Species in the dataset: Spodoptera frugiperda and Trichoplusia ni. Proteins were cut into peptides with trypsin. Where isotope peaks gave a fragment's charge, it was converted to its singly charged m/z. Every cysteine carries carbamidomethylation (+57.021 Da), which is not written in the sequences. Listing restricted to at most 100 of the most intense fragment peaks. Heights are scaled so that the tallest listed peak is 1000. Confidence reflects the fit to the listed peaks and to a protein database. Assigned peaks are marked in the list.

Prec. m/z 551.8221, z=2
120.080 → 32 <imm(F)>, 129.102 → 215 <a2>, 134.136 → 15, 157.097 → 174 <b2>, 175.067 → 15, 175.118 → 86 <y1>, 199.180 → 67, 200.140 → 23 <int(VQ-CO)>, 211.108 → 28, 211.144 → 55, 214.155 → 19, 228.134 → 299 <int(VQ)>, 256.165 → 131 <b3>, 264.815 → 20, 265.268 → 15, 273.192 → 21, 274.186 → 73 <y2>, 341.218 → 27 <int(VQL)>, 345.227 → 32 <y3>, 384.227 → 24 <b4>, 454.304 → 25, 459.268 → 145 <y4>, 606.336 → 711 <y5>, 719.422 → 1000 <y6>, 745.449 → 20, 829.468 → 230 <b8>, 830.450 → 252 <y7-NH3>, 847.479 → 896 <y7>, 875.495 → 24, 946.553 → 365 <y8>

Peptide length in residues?
10 residues.

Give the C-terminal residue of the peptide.
R = arginine.

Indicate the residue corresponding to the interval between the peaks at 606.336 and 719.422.
Observed difference: 113.086. Matching residue: leucine or isoleucine (L/I). Residue mass: 113.084.

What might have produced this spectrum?
GVVQLFNAVR 0.99